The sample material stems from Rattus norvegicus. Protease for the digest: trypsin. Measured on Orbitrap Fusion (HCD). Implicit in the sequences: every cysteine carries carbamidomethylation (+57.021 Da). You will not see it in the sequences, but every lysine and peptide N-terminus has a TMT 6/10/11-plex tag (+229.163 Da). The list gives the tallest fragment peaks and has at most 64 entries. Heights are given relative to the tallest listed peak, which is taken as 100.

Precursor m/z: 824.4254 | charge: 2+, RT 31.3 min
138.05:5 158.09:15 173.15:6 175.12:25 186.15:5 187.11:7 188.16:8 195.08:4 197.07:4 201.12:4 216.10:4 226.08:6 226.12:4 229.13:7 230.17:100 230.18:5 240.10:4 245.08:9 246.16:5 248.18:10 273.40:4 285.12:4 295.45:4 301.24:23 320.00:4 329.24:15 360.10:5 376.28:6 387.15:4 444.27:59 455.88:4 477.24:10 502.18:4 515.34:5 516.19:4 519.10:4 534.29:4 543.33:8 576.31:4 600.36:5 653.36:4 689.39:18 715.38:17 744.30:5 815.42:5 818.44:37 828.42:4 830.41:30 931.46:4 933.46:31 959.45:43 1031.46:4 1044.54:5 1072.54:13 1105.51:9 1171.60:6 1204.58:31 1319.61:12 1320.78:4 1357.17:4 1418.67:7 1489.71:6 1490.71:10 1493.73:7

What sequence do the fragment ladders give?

Precursor m/z 824.4254, charge 2+, neutral mass 1646.836 Da.

Here is the y series, read from the C-terminus and starting from water plus a proton (19.018):
y1 175.12: +156.10 = R
y2 246.16: +71.04 = A
y ion 477.24: +231.08 = a gap (could be A + C(+57.02), in either order)
y ion 576.31: +99.07 = V
y ion 689.39: +113.08 = L/I
y ion 818.44: +129.05 = E
y ion 933.46: +115.02 = D
y ion 1105.51: +172.05 = a gap (could be D + G, in either order)
y ion 1204.58: +99.07 = V
y ion 1319.61: +115.03 = D
Difference between MH+ and the last y ion: 328.23 = V with the terminal +229.16

From the N-terminus, the b series, with one proton (1.007) as its origin:
b1 329.24: +328.23 = V with the terminal +229.16
b2 444.27: +115.03 = D
b3 543.33: +99.06 = V
b4 600.36: +57.03 = G
b5 715.38: +115.02 = D
b6 830.41: +115.03 = D
b7 959.45: +129.04 = E
b8 1072.54: +113.09 = L/I
b9 1171.60: +99.06 = V

From these steps alone: VDVGDDELV<gap 231.08>AR. I and L are not distinguished.

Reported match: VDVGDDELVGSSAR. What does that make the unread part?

231.08 = GSS (calculated 231.086)
The peptide's calculated mass is 1646.831 Da.

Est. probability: 0.99
Explained peaks:
158.09,y1-NH3
175.12,y1
229.13,y2-NH3
230.17,whole tag
245.08,internal DE
246.16,y2
301.24,a1
329.24,b1
360.10,internal DDE
387.15,internal DVGD
444.27,b2
477.24,y5
515.34,a3
543.33,b3
576.31,y6
600.36,b4
689.39,y7
715.38,b5
815.42,parent-H2O^2
818.44,y8
830.41,b6
931.46,a7
933.46,y9
959.45,b7
1031.46,y10-NH3
1044.54,a8
1072.54,b8
1105.51,y11
1171.60,b9
1204.58,y12
1319.61,y13